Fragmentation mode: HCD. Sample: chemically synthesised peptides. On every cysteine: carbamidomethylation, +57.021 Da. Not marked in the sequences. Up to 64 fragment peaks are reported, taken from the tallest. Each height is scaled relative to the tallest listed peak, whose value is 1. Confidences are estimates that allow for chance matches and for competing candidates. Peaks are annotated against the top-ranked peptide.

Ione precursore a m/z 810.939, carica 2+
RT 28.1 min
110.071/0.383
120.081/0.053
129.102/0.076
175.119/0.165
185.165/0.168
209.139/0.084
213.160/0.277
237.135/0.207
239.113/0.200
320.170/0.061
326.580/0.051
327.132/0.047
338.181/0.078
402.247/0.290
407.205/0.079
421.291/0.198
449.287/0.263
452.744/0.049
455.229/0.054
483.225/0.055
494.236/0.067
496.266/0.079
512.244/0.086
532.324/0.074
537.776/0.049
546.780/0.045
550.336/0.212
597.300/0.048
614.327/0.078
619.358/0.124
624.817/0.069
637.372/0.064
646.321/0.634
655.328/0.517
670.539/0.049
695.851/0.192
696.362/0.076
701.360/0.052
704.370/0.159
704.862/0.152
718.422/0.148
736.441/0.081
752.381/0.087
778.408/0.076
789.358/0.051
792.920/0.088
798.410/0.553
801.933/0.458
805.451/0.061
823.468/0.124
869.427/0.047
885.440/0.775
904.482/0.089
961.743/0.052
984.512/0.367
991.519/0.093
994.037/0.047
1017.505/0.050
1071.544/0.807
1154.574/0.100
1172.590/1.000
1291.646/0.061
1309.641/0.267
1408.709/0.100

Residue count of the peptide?
The peptide has 15 residues.

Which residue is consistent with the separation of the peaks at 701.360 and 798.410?
The separation is 97.050, consistent with proline (P) at residue mass 97.053.

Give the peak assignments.
175.12 is y1 | 402.25 is y3 | 614.33 is y5 | 701.36 is y6 | 798.41 is y7 | 885.44 is y8 | 984.51 is y9 | 1071.54 is y10 | 1172.59 is y11 | 1309.64 is y12 | 655.33 is y12++ | 1408.71 is y13 | 704.86 is y13++ | 213.16 is b2 | 449.29 is b4 | 550.34 is b5 | 637.37 is b6 | 736.44 is b7 | 823.47 is b8 | 597.30 is y5-NH3 | 1154.57 is y11-H2O | 1291.65 is y12-H2O | 646.32 is y12-H2O++ | 695.85 is y13-H2O++ | 532.32 is b5-H2O | 619.36 is b6-H2O | 718.42 is b7-H2O | 805.45 is b8-H2O | 185.17 is a2 | 421.29 is a4 | 801.93 is parent-H2O++ | 209.14 is internal VH-CO | 237.14 is internal VH | 239.11 is internal HT | 320.17 is internal VHT-H2O | 327.13 is internal PDN | 338.18 is internal VHT | 110.07 is imm H

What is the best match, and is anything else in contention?
VLVHTSVSPSPDNLR
ID confidence: secure

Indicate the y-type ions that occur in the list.
y1, y3, y5, y6, y7, y8, y9, y10, y11, y12 and y13.

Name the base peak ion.
m/z 1172.590 is assigned as y11, that is, the last 11 residues (TSVSPSPDNLR), charge 1+.

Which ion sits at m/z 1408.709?
The ion observed at m/z 1408.709 is y13. It represents the last 13 residues (VHTSVSPSPDNLR), charge 1+.

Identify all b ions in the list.
b2, b4, b5, b6, b7 and b8.